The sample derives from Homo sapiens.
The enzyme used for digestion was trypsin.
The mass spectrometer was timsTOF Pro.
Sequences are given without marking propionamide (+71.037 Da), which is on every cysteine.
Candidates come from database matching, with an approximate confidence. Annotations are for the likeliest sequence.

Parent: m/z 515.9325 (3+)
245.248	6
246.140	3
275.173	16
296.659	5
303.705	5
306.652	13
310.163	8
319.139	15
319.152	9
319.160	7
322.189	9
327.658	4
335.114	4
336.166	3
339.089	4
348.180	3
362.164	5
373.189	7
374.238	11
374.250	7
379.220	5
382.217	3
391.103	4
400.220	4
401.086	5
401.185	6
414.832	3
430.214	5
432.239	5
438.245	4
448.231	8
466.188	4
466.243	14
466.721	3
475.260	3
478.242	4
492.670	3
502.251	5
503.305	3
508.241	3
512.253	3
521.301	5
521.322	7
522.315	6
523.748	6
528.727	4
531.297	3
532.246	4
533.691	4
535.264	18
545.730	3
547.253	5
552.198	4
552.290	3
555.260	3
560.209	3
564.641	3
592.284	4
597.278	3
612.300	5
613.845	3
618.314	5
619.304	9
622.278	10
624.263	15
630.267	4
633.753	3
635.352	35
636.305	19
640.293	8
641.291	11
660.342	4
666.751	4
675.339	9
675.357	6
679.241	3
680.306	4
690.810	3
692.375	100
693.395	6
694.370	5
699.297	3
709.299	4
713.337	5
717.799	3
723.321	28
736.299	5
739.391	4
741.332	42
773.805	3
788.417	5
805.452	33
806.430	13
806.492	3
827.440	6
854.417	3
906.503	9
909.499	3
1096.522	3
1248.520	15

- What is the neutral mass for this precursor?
  Evaluating 3 × (m/z − 1.00728) gives 1544.776 Da.

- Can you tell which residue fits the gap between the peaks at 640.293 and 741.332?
  The gap amounts to 101.039; the matching residue is threonine (T) at residue mass 101.048.

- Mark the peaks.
  275.173 = y3 +AGK | 374.238 = y4 +V | 521.301 = y5 +F | 635.352 = y6 +N | 692.375 = y7 +G | 805.452 = y8 +L | 906.503 = y9 +T | 322.189 = b3 +AHL | 466.243 = b5 +GS | 640.293 = b6 +C | 741.332 = b7 +T | 854.417 = b8 +L | 636.305 = b12++ | 618.314 = y6-NH3 | 675.339 = y7-NH3 | 788.417 = y8-NH3 | 660.342 = y13-H2O++ | 448.231 = b5-H2O | 622.278 = b6-H2O | 723.321 = b7-H2O | 362.164 = b7-H2O++ | 438.245 = a5 | 713.337 = a7 | 319.139 = int GNF

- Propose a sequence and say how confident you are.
  AHLGSCTLGNFVAGK
Probability correct: 99%
Runners-up: none found

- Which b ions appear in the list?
  b3, b5, b6, b7, b8 and b12.

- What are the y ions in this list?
  y3, y4, y5, y6, y7, y8 and y9.

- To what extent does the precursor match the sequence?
  Error in ppm: -0.8 (calculated m/z 515.9329).

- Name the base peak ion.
  That's y7 at m/z 692.375, in other words the last 7 residues (GNFVAGK), charge 1+.